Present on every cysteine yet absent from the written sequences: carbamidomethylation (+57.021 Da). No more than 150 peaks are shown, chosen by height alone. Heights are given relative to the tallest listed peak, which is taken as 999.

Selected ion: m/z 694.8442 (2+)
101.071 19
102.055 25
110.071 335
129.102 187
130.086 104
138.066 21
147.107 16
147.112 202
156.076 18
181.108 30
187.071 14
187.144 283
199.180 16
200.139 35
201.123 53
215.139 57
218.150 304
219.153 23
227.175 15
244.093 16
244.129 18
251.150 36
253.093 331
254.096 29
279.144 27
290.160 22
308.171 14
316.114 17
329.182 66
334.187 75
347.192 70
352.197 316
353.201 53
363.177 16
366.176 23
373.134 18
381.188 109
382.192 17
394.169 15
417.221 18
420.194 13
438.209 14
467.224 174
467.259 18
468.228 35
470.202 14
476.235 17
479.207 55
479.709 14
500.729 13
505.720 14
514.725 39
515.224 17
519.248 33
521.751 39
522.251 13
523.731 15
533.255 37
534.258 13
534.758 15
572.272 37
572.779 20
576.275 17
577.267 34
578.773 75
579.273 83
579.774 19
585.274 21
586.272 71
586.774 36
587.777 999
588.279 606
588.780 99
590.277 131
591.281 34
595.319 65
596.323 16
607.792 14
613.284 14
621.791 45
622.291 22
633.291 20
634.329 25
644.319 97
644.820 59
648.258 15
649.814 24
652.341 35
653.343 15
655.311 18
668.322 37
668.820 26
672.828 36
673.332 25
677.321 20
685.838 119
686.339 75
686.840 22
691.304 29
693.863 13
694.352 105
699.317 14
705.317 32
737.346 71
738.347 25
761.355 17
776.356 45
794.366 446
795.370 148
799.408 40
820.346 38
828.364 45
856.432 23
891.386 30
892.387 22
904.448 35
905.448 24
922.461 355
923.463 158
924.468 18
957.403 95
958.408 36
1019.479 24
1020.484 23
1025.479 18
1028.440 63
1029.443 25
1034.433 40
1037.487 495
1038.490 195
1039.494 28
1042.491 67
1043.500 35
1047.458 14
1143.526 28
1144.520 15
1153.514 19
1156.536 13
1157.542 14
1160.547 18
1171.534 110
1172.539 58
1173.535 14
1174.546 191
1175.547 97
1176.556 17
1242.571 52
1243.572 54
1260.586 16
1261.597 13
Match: TLHDKGFGGEEAK, 0.99
Mods: none
Chemical formula: C60H93N17O21
Precursor error: +0.5 ppm
Intensity explained: 85%
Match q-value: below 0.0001
Protein: Elongation factor Tu (tuf, A0A2G9IHV0)
Location: 35-47
Protein's organism: Prevotella intermedia
Assignments:
* 147.112 = y1
* 218.150 = y2
* 347.192 = y3
* 476.235 = y4
* 533.255 = y5
* 590.277 = y6
* 737.346 = y7
* 794.366 = y8
* 922.461 = y9
* 1037.487 = y10
* 519.248 = y10(2+)
* 1174.546 = y11
* 587.777 = y11(2+)
* 644.319 = y12(2+)
* 215.139 = b2
* 352.197 = b3
* 467.224 = b4
* 595.319 = b5
* 652.341 = b6
* 799.408 = b7
* 856.432 = b8
* 1042.491 = b10
* 521.751 = b10(2+)
* 1171.534 = b11
* 586.272 = b11(2+)
* 1242.571 = b12
* 621.791 = b12(2+)
* 129.102 = y1-H2O
* 130.086 = y1-NH3
* 200.139 = y2-H2O
* 201.123 = y2-NH3
* 329.182 = y3-H2O
* 572.272 = y6-H2O
* 776.356 = y8-H2O
* 904.448 = y9-H2O
* 1019.479 = y10-H2O
* 1156.536 = y11-H2O
* 578.773 = y11-H2O(2+)
* 334.187 = b3-H2O
* 634.329 = b6-H2O
* 577.267 = b11-H2O(2+)
* 187.144 = a2
* 685.838 = precursor-H2O(2+)
* 187.071 = int GE
* 244.093 = int GGE
* 244.129 = int DK
* 251.150 = int LH
* 253.093 = int HD
* 316.114 = int GEE
* 366.176 = int LHD
* 373.134 = int GGEE
* 381.188 = int HDK
* 438.209 = int HDKG
* 102.055 = immonium E
* 110.071 = immonium H
* 219.153 = y2 M+1
* 254.096 = int HD M+1
* 353.201 = b3 M+1
* 382.192 = int HDK M+1
* 468.228 = b4 M+1
* 522.251 = b10(2+) M+1
* 534.258 = y5 M+1
* 579.273 = y11-H2O(2+) M+1
* 579.774 = y11-H2O(2+) M+2
* 586.774 = b11(2+) M+1
* 588.279 = y11(2+) M+1
* 588.780 = y11(2+) M+2
* 591.281 = y6 M+1
* 596.323 = b5 M+1
* 622.291 = b12(2+) M+1
* 644.820 = y12(2+) M+1
* 653.343 = b6 M+1
* 686.339 = precursor-H2O(2+) M+1
* 686.840 = precursor-H2O(2+) M+2
* 738.347 = y7 M+1
* 795.370 = y8 M+1
* 905.448 = y9-H2O M+1
* 923.463 = y9 M+1
* 924.468 = y9 M+2
* 1020.484 = y10-H2O M+1
* 1038.490 = y10 M+1
* 1039.494 = y10 M+2
* 1043.500 = b10 M+1
* 1157.542 = y11-H2O M+1
* 1172.539 = b11 M+1
* 1173.535 = b11 M+2
* 1175.547 = y11 M+1
* 1176.556 = y11 M+2
* 1243.572 = b12 M+1

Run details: Sample source (organism): Prevotella intermedia ATCC 25611 = DSM 20706. Sample details: strain: ATCC 25611; medium: brain-heart infusion and tryptic soy broth with hemin, vitamin K and cysteine; time: 24 h growth. Proteolytic enzyme: trypsin. Mass spectrometer: Orbitrap Fusion Lumos.